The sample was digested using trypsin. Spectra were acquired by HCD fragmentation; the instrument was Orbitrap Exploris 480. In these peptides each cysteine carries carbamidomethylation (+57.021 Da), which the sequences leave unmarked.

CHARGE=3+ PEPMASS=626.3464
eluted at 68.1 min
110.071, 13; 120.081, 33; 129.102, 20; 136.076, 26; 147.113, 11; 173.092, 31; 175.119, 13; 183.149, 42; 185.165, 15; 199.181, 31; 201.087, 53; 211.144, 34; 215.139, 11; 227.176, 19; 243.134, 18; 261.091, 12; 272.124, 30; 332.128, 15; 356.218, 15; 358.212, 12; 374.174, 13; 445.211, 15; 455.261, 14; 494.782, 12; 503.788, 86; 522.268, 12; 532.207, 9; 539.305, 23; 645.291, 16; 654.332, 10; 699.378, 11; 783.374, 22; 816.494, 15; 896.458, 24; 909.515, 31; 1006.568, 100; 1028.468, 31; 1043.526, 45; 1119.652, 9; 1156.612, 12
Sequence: AEAMEIIIPPLSQVTHK (0.99)
Modifications: none
Chemical formula: C84H141N21O25S
Monoisotopic mass: 1876.0128 Da
Precursor error: +2.4 ppm
Intensity explained: 70%
Bond coverage: 9 of 16
Precursor neutral mass: 1876.017 Da
Marked peaks:
mz,ion
1006.568,y_9+
503.788,y_9++
201.087,b_2+
183.149,int(IP-CO)
211.144,int(IP)
173.092,a_2+
199.181,int(II-CO)
909.515,y_8+
272.124,b_3+
129.102,y_1-H2O+
227.176,int(II)
243.134,int(EI)
645.291,b_6+
445.211,int(AMEI)
356.218,int(EII)
332.128,int(EAM)
455.261,y_8++
110.071,immonium H
374.174,int(MEI)
494.782,y_9-H2O++
261.091,int(ME)
147.113,y_1+
699.378,y_6+
215.139,int(EI-CO)
1119.652,y_10+
532.207,b_5+